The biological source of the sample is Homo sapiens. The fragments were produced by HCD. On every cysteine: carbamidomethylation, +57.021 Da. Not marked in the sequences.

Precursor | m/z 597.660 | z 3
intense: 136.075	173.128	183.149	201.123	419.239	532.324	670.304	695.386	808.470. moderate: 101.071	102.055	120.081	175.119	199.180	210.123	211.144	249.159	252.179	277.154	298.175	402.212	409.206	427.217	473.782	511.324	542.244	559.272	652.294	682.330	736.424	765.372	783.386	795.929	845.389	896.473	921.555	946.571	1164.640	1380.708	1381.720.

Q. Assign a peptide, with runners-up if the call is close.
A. TVPLSEDQLLYLPFR
How sure: 99%

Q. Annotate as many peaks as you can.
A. 175.119 y1 | 419.239 y3 | 210.123 y3 2+ | 532.324 y4 | 695.386 y5 | 808.470 y6 | 921.555 y7 | 1164.640 y9 | 1380.708 y11 | 795.929 y13 2+ | 201.123 b2 | 298.175 b3 | 402.212 y3-NH3 | 173.128 a2 | 183.149 int. PL-CO | 211.144 int. PL | 249.159 int. LY-CO | 277.154 int. LY | 427.217 int. PLSE | 542.244 int. PLSED | 670.304 int. PLSEDQ | 101.071 imm Q | 102.055 imm E | 120.081 imm F | 136.075 imm Y | 1381.720 y11 iso1

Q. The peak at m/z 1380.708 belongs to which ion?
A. The ion y11 gives the peak at m/z 1380.708; it corresponds to the last 11 residues (SEDQLLYLPFR), charge 1+.